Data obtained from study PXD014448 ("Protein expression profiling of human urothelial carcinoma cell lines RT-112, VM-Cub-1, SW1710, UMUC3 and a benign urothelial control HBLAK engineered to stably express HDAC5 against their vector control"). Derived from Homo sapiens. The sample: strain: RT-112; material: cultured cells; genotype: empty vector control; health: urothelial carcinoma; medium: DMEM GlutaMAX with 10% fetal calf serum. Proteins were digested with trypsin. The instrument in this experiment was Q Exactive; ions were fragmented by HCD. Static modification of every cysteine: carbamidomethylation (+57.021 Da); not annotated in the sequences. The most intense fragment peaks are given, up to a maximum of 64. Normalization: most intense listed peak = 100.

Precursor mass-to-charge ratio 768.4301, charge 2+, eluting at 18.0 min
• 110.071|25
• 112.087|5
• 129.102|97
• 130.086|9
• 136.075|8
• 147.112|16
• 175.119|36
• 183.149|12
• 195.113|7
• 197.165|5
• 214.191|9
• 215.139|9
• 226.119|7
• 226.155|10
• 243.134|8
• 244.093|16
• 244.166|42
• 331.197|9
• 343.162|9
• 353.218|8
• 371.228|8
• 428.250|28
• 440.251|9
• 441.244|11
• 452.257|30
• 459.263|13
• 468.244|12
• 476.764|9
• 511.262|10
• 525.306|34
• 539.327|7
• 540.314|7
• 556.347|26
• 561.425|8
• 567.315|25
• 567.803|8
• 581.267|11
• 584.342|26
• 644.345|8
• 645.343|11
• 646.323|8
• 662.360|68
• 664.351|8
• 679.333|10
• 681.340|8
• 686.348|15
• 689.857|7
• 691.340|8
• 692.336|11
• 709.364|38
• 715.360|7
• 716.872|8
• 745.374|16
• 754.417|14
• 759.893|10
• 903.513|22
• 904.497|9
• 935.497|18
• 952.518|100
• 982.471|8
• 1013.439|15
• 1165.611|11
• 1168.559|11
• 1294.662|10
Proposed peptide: KIENVPTGPNNKPK
Chance of being right: 0.90
Not ruled out: n/a
Mass error: -0.7 ppm | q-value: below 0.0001 | Protein match: Peptidyl-prolyl cis-trans isomerase H (PPIH, O43447) | Location: 153-166 | Taxon: Homo sapiens | Measured neutral mass: 1534.846 Da | Stretches of unproven order: K1-I2, N4-V5, P6-T7, G8-K12
Fragment annotation:
952.52: y9
129.10: y1-H2O
244.17: y2
556.35: a5
584.34: b5
567.32: b5-NH3
935.50: y9-NH3
147.11: y1
754.42: y7
468.24: b4-NH3
581.27: internal-PTGPNN
226.16: y2-H2O
1294.66: y12
343.16: internal-ENV
130.09: y1-NH3
214.19: a2
476.76: y9 2+
371.23: b3
353.22: b3-H2O